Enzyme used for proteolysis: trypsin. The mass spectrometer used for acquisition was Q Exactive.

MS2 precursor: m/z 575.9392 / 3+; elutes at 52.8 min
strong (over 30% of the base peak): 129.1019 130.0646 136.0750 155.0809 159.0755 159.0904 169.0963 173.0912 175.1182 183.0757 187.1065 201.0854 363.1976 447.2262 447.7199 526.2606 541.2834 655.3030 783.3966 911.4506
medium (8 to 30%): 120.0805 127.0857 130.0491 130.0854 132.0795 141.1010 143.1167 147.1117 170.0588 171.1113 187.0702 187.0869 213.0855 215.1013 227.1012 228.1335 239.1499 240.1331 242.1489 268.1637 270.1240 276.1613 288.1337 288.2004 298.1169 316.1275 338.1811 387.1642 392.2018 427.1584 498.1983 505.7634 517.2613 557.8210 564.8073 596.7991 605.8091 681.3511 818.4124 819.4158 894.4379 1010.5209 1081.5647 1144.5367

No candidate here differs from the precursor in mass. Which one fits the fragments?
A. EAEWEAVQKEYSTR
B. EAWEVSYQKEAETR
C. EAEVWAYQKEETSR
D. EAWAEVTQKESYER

Candidate A, EAEWEAVQKEYSTR. For the b and y ions, the match counts are 13 for A, 5 for B, 3 for C and 3 for D.

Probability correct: 0.99
Fragment matches:
136.0750 → immonium Y
143.1167 → int(AV-CO)
159.0904 → immonium W
171.1113 → int(AV)
173.0912 → a2
175.1182 → y1
183.0757 → b2-H2O
201.0854 → b2
228.1335 → int(VQ)
288.1337 → int(EW-CO)
298.1169 → int(EW-H2O)
316.1275 → int(EW)
363.1976 → y3
387.1642 → int(AEW)
392.2018 → y6^2+
447.2262 → y7-H2O^2+
447.7199 → y7-NH3^2+
498.1983 → b4-H2O
505.7634 → y8^2+
526.2606 → y4
541.2834 → y9^2+
596.7991 → y10-H2O^2+
605.8091 → y10^2+
655.3030 → y5
783.3966 → y6
894.4379 → y7-NH3
911.4506 → y7
1010.5209 → y8
1081.5647 → y9